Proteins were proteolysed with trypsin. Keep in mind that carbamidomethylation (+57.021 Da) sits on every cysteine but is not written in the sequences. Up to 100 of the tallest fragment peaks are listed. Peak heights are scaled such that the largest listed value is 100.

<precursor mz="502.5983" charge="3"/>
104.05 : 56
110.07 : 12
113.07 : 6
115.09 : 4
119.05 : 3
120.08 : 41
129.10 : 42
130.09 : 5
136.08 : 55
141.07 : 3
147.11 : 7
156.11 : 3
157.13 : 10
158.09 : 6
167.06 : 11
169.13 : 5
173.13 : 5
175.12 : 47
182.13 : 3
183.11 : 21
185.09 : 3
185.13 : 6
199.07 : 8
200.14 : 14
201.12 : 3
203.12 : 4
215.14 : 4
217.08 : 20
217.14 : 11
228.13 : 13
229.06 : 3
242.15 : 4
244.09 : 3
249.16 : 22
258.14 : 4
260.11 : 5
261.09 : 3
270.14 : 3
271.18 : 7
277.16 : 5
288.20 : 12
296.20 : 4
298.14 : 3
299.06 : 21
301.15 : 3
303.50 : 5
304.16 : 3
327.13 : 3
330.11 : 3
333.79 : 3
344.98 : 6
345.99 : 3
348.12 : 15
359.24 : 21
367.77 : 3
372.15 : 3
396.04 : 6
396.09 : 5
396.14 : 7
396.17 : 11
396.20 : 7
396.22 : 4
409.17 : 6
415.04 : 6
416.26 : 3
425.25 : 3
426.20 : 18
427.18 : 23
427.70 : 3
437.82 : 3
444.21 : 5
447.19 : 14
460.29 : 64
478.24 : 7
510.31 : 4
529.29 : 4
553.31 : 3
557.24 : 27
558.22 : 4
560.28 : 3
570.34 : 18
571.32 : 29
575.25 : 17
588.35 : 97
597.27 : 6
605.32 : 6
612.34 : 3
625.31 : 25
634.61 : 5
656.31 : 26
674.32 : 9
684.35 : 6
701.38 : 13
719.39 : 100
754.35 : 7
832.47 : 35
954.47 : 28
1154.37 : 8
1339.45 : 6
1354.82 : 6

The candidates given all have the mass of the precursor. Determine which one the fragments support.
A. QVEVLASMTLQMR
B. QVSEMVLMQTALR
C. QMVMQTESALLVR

B
b and y ions that find a matching peak: 2 for A, 11 for B and 2 for C.

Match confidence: 99%
Matched peaks: 104.05: imm M | 157.13: int AL-CO | 158.09: y1-NH3 | 175.12: y1 | 185.13: int AL | 199.07: int SE-H2O | 200.14: a2 | 217.08: int SE | 228.13: b2 | 260.11: int MQ | 261.09: int EM | 271.18: y2-NH3 | 288.20: y2 | 298.14: b3-NH3 | 301.15: int QTA | 330.11: int SEM-H2O | 348.12: int SEM | 359.24: y3 | 426.20: b4-H2O | 427.18: b4-NH3 | 444.21: b4 | 447.19: int VSEM | 460.29: y4 | 557.24: b5-H2O | 558.22: b5-NH3 | 570.34: y5-H2O | 571.32: y5-NH3 | 575.25: b5 | 588.35: y5 | 656.31: b6-H2O | 674.32: b6 | 701.38: y6-H2O | 719.39: y6 | 832.47: y7